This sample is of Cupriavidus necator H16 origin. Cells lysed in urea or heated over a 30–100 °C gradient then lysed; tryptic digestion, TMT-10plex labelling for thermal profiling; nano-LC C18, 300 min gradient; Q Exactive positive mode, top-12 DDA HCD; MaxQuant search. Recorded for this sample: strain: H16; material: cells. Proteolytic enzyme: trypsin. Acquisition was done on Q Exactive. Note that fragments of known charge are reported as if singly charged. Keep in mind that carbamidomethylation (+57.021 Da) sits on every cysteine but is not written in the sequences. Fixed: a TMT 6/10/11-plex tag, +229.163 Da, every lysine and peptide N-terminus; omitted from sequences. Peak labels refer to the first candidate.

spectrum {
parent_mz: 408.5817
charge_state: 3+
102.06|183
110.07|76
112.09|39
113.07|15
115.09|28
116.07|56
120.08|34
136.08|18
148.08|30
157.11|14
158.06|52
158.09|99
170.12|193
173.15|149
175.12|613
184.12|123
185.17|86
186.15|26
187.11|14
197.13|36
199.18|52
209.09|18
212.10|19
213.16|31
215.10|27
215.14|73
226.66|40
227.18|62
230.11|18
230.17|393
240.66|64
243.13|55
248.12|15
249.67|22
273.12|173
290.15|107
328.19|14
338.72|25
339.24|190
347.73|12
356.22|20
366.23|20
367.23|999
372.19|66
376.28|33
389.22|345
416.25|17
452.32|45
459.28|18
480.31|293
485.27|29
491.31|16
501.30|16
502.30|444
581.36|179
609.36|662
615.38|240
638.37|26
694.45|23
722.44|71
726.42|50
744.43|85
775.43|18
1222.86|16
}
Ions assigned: 175.12 is y1, 290.15 is y2, 389.22 is y3, 502.30 is y4, 615.38 is y5, 744.43 is y6, 367.23 is b1, 184.12 is b1(2+), 480.31 is b2, 240.66 is b2(2+), 609.36 is b3, 722.44 is b4, 157.11 is y1-H2O, 158.09 is y1-NH3, 273.12 is y2-NH3, 372.19 is y3-NH3, 485.27 is y4-NH3, 726.42 is y6-H2O, 339.24 is a1, 452.32 is a2, 581.36 is a3, 694.45 is a4, 185.17 is int LV-CO, 187.11 is int VD-CO, 199.18 is int IL-CO, 213.16 is int LV, 215.10 is int VD, 215.14 is int LE-CO, 227.18 is int IL, 243.13 is int LE, 328.19 is int LVD, 356.22 is int LEI, 102.06 is imm(E), 110.07 is imm(H), 112.09 is imm(R-NH3), 230.17 is intact tag
Sequence: HLEILVDR - 99%
Theoretical neutral mass: 1222.7237 Da
Explained intensity: 86%
Backbone bonds with an ion: 7 of 7
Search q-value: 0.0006
Source protein: Elongation factor G (fusA, Q0K611)
Position in protein: 465-472
Taxon: Cupriavidus necator
Neutral mass: 1222.723 Da
Peptide ends: one end was not made by the enzyme
Residues whose order the peaks leave open: none